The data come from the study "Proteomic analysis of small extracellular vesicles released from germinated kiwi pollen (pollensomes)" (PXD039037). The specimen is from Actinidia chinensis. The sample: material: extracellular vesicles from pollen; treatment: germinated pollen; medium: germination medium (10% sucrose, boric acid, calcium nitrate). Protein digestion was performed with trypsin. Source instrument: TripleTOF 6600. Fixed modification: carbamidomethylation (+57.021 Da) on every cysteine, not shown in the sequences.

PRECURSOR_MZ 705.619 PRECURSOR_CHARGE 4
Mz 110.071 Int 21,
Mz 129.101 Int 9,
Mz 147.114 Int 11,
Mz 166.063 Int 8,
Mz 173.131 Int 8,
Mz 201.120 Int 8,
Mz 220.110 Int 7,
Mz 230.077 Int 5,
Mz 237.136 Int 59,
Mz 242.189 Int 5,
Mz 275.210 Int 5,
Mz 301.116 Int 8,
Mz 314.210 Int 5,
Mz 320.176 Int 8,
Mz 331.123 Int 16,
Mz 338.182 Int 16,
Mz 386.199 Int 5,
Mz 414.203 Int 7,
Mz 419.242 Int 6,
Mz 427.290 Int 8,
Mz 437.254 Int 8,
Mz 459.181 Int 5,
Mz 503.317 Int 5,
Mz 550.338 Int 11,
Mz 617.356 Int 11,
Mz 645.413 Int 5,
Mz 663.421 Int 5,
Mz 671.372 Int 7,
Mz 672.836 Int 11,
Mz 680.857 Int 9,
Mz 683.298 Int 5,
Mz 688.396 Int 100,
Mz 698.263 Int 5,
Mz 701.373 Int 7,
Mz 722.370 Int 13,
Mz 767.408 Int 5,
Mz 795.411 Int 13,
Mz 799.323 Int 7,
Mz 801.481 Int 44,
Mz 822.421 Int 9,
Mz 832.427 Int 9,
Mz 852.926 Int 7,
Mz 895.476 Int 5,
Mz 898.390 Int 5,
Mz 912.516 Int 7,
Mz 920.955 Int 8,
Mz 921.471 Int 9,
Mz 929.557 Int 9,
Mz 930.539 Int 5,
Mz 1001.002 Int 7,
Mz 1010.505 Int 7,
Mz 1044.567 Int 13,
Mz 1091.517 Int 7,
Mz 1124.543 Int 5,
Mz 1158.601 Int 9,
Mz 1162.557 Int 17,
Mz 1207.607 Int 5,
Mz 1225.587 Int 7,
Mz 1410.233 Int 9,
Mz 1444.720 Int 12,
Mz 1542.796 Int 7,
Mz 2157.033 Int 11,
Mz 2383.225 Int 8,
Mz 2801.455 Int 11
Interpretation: VHTVLISTQHDETVTNDQIANDLKK
ID confidence: near certain, 99%
Not ruled out: n/a
Bonds covered: 16 of 24; Neutral mass: 2818.447 Da
Assigned peaks:
m/z 147.114: y1+
m/z 275.210: y2+
m/z 503.317: y4+
m/z 617.356: y5+
m/z 688.396: y6+
m/z 801.481: y7+
m/z 929.557: y8+
m/z 1044.567: y9+
m/z 1158.601: y10+
m/z 920.955: y16++
m/z 2157.033: y19+
m/z 2383.225: y21+
m/z 237.136: b2+
m/z 338.182: b3+
m/z 437.254: b4+
m/z 550.338: b5+
m/z 663.421: b6+
m/z 680.857: b12++
m/z 129.101: y1-H2O+
m/z 671.372: y6-NH3+
m/z 912.516: y8-NH3+
m/z 320.176: b3-H2O+
m/z 419.242: b4-H2O+
m/z 645.413: b6-H2O+
m/z 1444.720: b13-NH3+
m/z 722.370: b13-H2O++
m/z 1542.796: b14-H2O+
m/z 822.421: b15-H2O++
m/z 1001.002: b18-H2O++
m/z 1207.607: b22-H2O++
m/z 701.373: parent-NH3++++
m/z 1410.233: parent++
m/z 230.077: internal ND
m/z 242.189: internal LK
m/z 301.116: internal AND
m/z 314.210: internal TVL
m/z 331.123: internal TND
m/z 427.290: internal TVLI
m/z 459.181: internal TNDQ
m/z 110.071: imm. H